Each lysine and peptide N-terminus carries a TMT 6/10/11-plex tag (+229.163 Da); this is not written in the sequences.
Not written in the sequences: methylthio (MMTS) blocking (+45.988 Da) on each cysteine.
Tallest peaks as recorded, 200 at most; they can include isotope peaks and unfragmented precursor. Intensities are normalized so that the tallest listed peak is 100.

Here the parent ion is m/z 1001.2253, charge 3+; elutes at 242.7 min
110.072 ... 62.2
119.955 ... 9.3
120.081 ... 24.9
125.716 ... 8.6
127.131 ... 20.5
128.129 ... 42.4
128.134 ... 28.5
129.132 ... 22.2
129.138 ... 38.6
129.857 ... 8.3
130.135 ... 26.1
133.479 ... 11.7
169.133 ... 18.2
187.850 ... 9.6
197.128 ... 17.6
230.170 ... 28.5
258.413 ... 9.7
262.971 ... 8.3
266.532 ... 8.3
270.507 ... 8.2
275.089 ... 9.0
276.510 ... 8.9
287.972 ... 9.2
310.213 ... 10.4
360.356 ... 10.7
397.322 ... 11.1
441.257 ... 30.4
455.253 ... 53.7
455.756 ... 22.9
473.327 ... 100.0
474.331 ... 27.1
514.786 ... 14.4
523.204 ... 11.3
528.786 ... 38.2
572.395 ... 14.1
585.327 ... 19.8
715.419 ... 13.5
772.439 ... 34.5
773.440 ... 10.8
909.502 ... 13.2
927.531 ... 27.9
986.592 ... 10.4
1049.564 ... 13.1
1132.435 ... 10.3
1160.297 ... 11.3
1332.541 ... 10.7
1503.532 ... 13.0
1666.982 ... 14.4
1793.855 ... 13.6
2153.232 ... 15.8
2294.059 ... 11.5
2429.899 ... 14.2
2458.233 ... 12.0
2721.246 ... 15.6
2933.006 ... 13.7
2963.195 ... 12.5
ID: VALSDGHFIPVLGFGTYAPEEVPK (90%)
PTMs: only the fixed ones; Chemical formula: C136[13C]8H219N29[15N]2O38; Calculated mass: 3000.6366 Da; Precursor mass error: +5.8 ppm; Bonds covered: 8 of 23; Neutral mass: 3000.654 Da; Order not fixed by the main ion series: V1-D5, P10-A18, P19-E21, P23-K24
Fragment ions: immonium H at 110.072; immonium F at 120.081; reporter ion at 127.131; reporter ion at 128.129; reporter ion at 128.134; reporter ion at 129.132; reporter ion at 129.138; reporter ion at 130.135; internal-PV-CO at 169.133; internal-PV at 197.128; tag ion at 230.170; internal-IPV at 310.213; b7++ at 455.253; b7++ M+1 at 455.756; y2 at 473.327; y2 M+1 at 474.331; b8++ at 528.786; y3 at 572.395; b9++ at 585.327; b5 at 715.419; b6 at 772.439; b6 M+1 at 773.440; b7 at 909.502; y6 at 927.531

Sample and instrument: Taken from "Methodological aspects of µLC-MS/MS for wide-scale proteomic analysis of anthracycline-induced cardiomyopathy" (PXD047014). Species sampled: Oryctolagus cuniculus. Sample details: strain: New Zealand White; material: left ventricular myocardium; tmt channels: daunorubicin-treated and saline control, 3 animals each. The protease here was trypsin. MS/MS on Q Exactive, fragmentation by HCD.